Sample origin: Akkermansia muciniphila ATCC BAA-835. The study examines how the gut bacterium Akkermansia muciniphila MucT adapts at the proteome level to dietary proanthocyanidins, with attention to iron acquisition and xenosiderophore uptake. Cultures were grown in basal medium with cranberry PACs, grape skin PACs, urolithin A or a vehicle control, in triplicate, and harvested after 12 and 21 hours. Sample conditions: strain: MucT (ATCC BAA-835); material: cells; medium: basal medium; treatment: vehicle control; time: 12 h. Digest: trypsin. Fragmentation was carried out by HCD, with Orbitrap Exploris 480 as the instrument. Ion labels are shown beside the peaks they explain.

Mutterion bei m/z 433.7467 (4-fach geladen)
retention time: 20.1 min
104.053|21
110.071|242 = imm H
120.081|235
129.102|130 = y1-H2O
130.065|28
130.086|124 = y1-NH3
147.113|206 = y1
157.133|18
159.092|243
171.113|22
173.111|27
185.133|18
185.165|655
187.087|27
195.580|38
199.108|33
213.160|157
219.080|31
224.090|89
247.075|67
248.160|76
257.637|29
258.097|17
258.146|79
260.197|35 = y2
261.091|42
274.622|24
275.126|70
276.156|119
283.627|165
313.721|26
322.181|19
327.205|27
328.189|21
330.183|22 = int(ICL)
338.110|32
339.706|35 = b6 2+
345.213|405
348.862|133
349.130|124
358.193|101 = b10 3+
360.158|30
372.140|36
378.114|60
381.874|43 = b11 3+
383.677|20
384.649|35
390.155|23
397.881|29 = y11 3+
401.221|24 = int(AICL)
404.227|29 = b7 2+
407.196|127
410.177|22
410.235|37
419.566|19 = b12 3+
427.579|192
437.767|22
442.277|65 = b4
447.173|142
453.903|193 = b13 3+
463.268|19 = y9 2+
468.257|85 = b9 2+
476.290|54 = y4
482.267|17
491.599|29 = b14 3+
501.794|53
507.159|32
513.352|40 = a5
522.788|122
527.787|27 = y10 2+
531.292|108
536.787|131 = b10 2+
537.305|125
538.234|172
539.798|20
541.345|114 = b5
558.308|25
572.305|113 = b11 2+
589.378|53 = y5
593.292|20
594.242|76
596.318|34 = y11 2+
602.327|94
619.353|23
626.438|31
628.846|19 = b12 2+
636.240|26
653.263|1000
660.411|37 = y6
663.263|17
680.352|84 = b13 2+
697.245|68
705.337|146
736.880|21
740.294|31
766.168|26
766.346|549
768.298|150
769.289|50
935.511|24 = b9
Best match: RITAVHEAGHAICLLK
Estimated probability: 99%
Modifications: none; Molecular formula: C76H130N24O20S; Precursor error: -2.1 ppm; Matched intensity: 24%; Bond coverage: 11 of 15; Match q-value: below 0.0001; Source protein: ATP-dependent zinc metalloprotease FtsH (ftsH, B2UMY1); Residues: 550-565; Residues the ladder does not order: R1-A4, A8-G9
Likely also present: HHDGFCAWPTK (3+, m/z 433.53): 248.16: y2; 275.13: b2; 345.21: y3; 447.17: b4; 531.29: y4; 594.24: b5; 602.33: y5; 705.34: y6